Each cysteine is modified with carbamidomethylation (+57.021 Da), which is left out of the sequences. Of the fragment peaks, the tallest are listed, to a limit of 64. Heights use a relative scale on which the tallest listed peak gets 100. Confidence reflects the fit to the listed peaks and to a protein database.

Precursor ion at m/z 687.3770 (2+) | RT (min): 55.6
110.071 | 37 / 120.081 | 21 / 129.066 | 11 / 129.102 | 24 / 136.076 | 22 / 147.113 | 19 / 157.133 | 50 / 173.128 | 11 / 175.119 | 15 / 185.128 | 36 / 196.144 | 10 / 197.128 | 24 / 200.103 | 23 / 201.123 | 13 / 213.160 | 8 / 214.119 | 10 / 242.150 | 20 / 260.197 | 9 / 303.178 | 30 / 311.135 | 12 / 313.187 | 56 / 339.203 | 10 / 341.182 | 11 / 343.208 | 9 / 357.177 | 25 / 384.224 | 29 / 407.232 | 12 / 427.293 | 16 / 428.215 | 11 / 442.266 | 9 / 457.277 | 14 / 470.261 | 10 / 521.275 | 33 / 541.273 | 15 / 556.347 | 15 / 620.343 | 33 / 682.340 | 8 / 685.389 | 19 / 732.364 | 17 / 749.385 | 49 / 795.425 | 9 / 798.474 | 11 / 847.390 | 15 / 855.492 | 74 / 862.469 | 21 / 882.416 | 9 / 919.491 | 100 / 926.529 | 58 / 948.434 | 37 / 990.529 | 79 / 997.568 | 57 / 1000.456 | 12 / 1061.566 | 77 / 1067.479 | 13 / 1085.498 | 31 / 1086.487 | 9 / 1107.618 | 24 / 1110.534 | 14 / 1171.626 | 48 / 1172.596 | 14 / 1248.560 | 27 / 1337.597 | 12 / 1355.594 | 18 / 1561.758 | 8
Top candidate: ALQAAGLEVNM(ox)IK (prob. 99%)
Molecular formula: C59H104N16O19S
Calculated monoisotopic mass: 1372.7384 Da
Bond coverage: 11 of 12
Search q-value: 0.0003
Observed mass: 1372.739 Da
Order not shown by the fragments: A1-L2
Peak identities: 129.066 -> int AG | 129.102 -> y1-H2O | 147.113 -> y1 | 157.133 -> a2 | 185.128 -> b2 | 200.103 -> int QA | 214.119 -> int VN | 260.197 -> y2 | 313.187 -> b3 | 384.224 -> b4 | 407.232 -> y3 | 457.277 -> y4-CH4SO | 521.275 -> y4 | 556.347 -> y5-CH4SO | 620.343 -> y5 | 685.389 -> y6-CH4SO | 732.364 -> y6-NH3 | 749.385 -> y6 | 798.474 -> y7-CH4SO | 855.492 -> y8-CH4SO | 862.469 -> y7 | 919.491 -> y8 | 926.529 -> y9-CH4SO | 990.529 -> y9 | 997.568 -> y10-CH4SO | 1061.566 -> y10 | 1172.596 -> y11-NH3
Probable second peptide in the scan: QIEESLIYHTDLNSDQR, charge 3, m/z 687.67; its peaks: 175.119 -> y1 | 242.150 -> b2 | 303.178 -> y2 | 847.390 -> y7 | 948.434 -> y8 | 1085.498 -> y9 | 1248.560 -> y10 | 1561.758 -> y13

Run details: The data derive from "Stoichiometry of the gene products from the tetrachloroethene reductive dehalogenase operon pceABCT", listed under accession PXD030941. The protease used was trypsin. The experiment used Orbitrap Exploris 480 as its mass spectrometer.